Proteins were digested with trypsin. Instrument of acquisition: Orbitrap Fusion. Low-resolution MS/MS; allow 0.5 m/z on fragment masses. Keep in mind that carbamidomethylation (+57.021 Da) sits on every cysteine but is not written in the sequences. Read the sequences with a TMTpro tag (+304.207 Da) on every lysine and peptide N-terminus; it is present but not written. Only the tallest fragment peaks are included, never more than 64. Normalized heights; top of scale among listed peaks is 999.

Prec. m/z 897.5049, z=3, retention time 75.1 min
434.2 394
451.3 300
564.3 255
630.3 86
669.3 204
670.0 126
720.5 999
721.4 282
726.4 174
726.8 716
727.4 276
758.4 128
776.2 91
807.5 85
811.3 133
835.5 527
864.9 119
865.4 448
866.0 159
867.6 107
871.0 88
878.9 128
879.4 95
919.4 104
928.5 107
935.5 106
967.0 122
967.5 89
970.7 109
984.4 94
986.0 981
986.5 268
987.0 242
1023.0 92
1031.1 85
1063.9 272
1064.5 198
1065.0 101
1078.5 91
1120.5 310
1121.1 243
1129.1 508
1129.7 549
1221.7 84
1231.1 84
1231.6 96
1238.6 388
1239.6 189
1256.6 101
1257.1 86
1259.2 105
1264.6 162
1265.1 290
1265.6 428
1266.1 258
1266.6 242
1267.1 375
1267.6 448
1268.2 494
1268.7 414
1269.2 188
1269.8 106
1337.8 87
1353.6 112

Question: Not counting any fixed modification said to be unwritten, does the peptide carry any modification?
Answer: Negative.

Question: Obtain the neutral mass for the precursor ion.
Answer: 2689.493 Da, the result of (m/z minus 1.00728) times 3.

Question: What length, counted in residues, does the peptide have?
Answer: Residues: 16.

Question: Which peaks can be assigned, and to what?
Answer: y1+ at 451.3 | y2+ at 564.3 | y4+ at 720.5 | y5+ at 835.5 | y8+ at 1078.5 | y9+ at 1238.6 | y10+ at 1353.6 | y12++ at 967.0 | y13++ at 1031.1 | y15++ at 1129.1 | b1+ at 434.2 | b3+ at 630.3 | b4+ at 758.4 | b6+ at 1337.8 | b6++ at 669.3 | b7++ at 726.8 | b10++ at 878.9 | b11++ at 928.5 | b12++ at 986.0 | b14++ at 1063.9 | b15++ at 1120.5 | y4+ M+1 at 721.4 | y9+ M+1 at 1239.6

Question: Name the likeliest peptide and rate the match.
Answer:
1. EPVQFKDCGSVDGVIK 99%

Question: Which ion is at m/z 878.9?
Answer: You are looking at b10++ at m/z 878.9, which corresponds to the first 10 residues (EPVQFKDCGS), charge 2+.